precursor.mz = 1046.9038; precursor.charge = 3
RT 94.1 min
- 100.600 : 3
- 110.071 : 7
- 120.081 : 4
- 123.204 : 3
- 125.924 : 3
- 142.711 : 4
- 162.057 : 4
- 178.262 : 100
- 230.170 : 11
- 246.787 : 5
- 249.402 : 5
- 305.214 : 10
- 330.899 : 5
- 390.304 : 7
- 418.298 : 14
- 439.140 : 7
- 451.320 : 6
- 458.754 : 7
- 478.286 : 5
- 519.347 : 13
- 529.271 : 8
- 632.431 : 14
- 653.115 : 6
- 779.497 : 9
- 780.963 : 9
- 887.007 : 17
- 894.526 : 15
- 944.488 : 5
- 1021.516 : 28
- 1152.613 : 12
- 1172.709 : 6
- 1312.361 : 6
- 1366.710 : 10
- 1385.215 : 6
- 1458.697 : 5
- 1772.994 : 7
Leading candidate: [TMTpro]-LTIFDEEVDPDAGLFSSDK[TMTpro]K[TMTpro] (near certain, 99%)
Modifications: a TMTpro tag on the N-terminus, a TMTpro tag on K19 and a TMTpro tag on K20; Calculated mass: 3137.6954 Da; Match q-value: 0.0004; Protein: HCLS1-binding protein 3 (Hs1bp3, Q3TC93); Residues: 233-252; Order not shown by the fragments: V8-D9, P10-D11, A12-F15, S16-K19
Peaks accounted for: 120.081 -> immonium F, 305.214 -> tag ion, 390.304 -> a1, 418.298 -> b1, 451.320 -> y1, 519.347 -> b2, 632.431 -> b3, 779.497 -> b4, 780.963 -> y9 2+, 887.007 -> y11 2+, 894.526 -> b5, 1152.613 -> b7, 1172.709 -> y5, 1366.710 -> b9, 1772.994 -> y11

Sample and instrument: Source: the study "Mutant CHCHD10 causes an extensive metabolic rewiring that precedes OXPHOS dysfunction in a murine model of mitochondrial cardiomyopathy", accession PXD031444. Species: Mus musculus. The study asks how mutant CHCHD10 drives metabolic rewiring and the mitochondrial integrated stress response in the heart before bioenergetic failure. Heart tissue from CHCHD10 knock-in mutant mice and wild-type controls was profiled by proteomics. Sample details: material: heart. Peptides were produced with trypsin as the protease. For these measurements the instrument was Orbitrap Fusion Lumos and fragmentation was done by HCD.